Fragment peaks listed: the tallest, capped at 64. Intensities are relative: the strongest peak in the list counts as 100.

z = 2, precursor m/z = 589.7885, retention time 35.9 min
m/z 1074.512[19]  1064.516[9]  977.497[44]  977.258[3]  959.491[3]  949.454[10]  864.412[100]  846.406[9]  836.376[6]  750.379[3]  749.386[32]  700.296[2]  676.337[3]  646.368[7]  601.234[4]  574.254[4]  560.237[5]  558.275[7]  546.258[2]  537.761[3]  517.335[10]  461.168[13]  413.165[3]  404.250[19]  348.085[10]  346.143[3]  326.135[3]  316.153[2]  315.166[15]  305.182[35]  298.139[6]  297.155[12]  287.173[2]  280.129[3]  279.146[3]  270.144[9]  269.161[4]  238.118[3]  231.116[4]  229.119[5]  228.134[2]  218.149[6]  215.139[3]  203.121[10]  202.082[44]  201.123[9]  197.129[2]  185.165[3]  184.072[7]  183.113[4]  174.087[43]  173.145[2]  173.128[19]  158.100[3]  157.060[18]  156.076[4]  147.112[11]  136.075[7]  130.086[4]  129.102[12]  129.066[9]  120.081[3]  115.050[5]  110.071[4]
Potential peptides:
  NSLDCEIVSAK (prob. 0.99)
Modified residues: none
Calculated mass: 1177.5649 Da
Intensity explained: 68%
Bonds covered: 8 of 10
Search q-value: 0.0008
Precursor neutral mass: 1177.562 Da
Stretches of unproven order: N1-S2, C5-E6
Ion assignments: y1-H2O (129.102), y1-NH3 (130.086), y1 (147.112), a2 (174.087), b2-H2O (184.072), y2-NH3 (201.123), b2 (202.082), y2 (218.149), internal LD (229.119), a3 (287.173), b3-H2O (297.155), b3-NH3 (298.139), y3 (305.182), b3 (315.166), internal SLD (316.153), internal CEI (346.143), internal DCE (348.085), y4 (404.250), b4-NH3 (413.165), internal LDCE (461.168), y5 (517.335), y7 (749.386), y8-H2O (846.406), y8 (864.412), y9-H2O (959.491), y9 (977.497)

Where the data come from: Organisms in this study: Homo sapiens and Mus musculus. The sample: strain: C57BL/6; material: cerebellum; genotype: wild type; extract: whole tissue lysate (8 M urea); method: Orbitrap Exploris 480. Digest: trypsin. Ions fragmented via HCD.